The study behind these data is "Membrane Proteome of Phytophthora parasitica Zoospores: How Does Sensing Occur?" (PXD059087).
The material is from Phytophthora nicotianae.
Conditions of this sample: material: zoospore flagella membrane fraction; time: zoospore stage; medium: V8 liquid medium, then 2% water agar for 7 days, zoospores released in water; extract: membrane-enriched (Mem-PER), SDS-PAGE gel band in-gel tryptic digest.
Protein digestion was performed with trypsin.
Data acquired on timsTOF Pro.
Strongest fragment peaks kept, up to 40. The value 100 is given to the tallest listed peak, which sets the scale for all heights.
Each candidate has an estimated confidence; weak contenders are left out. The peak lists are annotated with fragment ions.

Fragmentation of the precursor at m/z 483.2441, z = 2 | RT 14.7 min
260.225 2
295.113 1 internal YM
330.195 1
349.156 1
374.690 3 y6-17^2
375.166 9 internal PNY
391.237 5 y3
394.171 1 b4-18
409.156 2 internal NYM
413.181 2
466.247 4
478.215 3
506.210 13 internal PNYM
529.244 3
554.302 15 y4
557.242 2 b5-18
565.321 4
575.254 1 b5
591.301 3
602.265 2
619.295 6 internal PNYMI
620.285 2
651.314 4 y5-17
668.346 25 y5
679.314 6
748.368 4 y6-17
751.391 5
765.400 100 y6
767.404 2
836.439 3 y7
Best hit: EAPNYMIK 99%
Mods: none | Elemental formula: C43H68N10O13S | Error: +5.0 ppm | Explained intensity: 83% | Bonds covered: 5 of 7 | Observed mass: 964.474 Da | Order not fixed by the main ion series: M6-K8